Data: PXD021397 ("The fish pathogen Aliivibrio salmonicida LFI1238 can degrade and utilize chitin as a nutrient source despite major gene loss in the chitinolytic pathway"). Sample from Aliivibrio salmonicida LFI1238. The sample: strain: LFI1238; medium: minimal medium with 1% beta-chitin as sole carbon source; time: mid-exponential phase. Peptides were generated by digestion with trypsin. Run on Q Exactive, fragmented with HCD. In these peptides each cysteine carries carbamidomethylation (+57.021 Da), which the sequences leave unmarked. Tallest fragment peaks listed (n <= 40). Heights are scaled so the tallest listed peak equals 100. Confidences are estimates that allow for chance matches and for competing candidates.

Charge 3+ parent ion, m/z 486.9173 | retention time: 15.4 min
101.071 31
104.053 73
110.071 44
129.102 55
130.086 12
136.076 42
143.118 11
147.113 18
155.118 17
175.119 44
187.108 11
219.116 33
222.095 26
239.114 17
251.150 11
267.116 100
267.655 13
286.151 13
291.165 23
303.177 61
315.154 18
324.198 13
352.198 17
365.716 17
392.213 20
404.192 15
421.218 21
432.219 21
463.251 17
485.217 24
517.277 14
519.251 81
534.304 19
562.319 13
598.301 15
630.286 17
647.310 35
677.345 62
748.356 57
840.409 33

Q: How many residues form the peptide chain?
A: 12 residues long.

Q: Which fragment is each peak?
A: {"y1 +R": 175.119, "y2 +Q": 303.177, "y3 +E": 432.219, "y4 +S": 519.251, "y5 +Q": 647.310, "y6 +T": 748.356, "b4": 485.217, "b5 +L": 598.301, "y2-NH3": 286.151, "y5-NH3": 630.286, "y5-H2O 2+": 315.154, "b4-CH4SO": 421.218, "b5-CH4SO": 534.304, "a2": 219.116, "internal TH": 239.114, "internal HL": 251.150, "internal THL": 352.198, "imm Q": 101.071, "imm M": 104.053, "imm H": 110.071}

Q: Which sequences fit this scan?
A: {"M(ox)VTHLLTQSEQR": 0.99}

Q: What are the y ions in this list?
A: y1, y2, y3, y4, y5 and y6.

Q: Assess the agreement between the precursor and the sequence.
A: Error in ppm: +0.3 (calculated m/z 486.9172).

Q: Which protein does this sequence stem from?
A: Exported protein (VSAL_I2387, B6EJU0), residues 99 to 110.

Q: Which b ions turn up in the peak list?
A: b4 and b5.